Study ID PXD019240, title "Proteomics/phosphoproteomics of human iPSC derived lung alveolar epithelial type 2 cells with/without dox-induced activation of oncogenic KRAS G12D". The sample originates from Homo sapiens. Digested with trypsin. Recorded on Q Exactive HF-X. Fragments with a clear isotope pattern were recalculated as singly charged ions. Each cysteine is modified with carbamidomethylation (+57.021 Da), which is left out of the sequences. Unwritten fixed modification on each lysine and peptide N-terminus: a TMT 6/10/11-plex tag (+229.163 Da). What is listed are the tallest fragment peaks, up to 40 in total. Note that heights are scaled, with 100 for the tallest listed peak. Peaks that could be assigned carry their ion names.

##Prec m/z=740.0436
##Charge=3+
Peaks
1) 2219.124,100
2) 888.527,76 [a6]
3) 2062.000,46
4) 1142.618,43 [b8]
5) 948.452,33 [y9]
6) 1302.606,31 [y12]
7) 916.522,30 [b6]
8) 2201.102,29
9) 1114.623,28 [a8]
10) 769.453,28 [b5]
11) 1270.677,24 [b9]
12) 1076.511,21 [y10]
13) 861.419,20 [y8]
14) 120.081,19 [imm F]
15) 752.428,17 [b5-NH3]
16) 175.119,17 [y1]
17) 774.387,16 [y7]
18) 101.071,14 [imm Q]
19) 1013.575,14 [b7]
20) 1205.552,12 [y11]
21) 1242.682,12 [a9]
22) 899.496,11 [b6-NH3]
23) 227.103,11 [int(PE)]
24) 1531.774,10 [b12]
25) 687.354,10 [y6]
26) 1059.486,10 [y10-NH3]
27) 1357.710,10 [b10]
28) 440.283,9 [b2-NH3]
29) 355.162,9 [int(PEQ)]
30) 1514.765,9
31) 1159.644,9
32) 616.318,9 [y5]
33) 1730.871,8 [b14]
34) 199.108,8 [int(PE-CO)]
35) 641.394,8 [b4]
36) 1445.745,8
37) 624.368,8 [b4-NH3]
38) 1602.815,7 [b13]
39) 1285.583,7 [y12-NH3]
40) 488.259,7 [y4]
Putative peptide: ARPSQFPEQSSSAQQNAR
Probability correct: 0.99
Modified residues: only the fixed ones; Precursor mass error: +0.0 ppm; Explained intensity: 75%; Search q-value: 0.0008; From protein: Isoform 2 of Kinesin-like protein KIF2A (KIF2A, O00139-2); Species: Homo sapiens; Precursor neutral mass: 2217.109 Da